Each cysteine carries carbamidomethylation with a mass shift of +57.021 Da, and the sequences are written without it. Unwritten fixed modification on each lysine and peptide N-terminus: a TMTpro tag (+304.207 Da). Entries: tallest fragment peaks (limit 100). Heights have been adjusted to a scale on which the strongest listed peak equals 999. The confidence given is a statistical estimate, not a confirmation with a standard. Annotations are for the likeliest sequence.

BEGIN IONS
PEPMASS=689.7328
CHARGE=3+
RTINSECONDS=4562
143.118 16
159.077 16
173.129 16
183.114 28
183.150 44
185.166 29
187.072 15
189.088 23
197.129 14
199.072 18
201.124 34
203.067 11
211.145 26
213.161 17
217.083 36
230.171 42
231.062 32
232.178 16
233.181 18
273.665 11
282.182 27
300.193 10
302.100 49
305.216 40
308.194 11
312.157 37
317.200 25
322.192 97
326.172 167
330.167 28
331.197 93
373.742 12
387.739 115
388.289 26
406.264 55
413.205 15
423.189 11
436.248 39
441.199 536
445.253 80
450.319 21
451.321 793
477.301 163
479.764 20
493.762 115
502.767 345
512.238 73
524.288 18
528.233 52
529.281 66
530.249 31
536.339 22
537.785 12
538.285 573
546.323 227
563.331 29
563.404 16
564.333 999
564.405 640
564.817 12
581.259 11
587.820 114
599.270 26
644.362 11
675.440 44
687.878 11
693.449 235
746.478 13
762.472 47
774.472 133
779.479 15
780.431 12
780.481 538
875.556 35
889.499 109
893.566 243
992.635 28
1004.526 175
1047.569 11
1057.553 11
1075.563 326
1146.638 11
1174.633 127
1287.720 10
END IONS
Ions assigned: 451.321 = y1 +K | 564.405 = y2 +L | 693.449 = y3 +E | 780.481 = y4 +S | 893.566 = y5 +L | 992.635 = y6 +V | 406.264 = b1 +T | 477.301 = b2 +A | 564.333 = b3 +S | 774.472 = b5 +PL | 889.499 = b6 +D | 1004.526 = b7 +D | 1075.563 = b8 +A | 1174.633 = b9 +V | 1287.720 = b10 +L | 675.440 = y3-18 | 762.472 = y4-18 | 875.556 = y5-18 | 546.323 = b3-18 | 1057.553 = b8-18 | 536.339 = a3 | 746.478 = a5 | 1047.569 = a8 | 1146.638 = a9 | 159.077 = int AS | 173.129 = int LS-28 | 183.114 = int LS-18 | 183.150 = int PL-28 | 185.166 = int VL-28 | 187.072 = int DA | 189.088 = int SE-28 | 199.072 = int SE-18 | 201.124 = int LS | 203.067 = int DD-28 | 211.145 = int PL | 213.161 = int VL | 217.083 = int SE | 231.062 = int DD | 282.182 = int VLS-18 | 300.193 = int VLS | 302.100 = int DDA | 312.157 = int LSE-18 | 326.172 = int PLD | 330.167 = int LSE | 413.205 = int SPLD | 441.199 = int PLDD | 512.238 = int PLDDA | 305.216 = intact tag
Candidates, best first:
1. TASPLDDAVLSELK (firm, 99%)
Chemical formula: C79[13C]14H157N17[15N]4O30 | Precursor mass error: +0.5 ppm | Explained intensity: 75% | Bonds covered: 12 of 13 | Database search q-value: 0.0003 | Source protein: ATP synthase peripheral stalk subunit OSCP, mitochondrial (Atp5po, Q9DB20) | Position in protein: 145-158 | Protein's organism: Mus musculus

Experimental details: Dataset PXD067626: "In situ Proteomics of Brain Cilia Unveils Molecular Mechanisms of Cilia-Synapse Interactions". Species of origin: Mus musculus. Sample details: extract: streptavidin-enriched biotinylated proteins; fraction: fraction 5. Peptides were produced with trypsin as the protease. Fragmentation | HCD.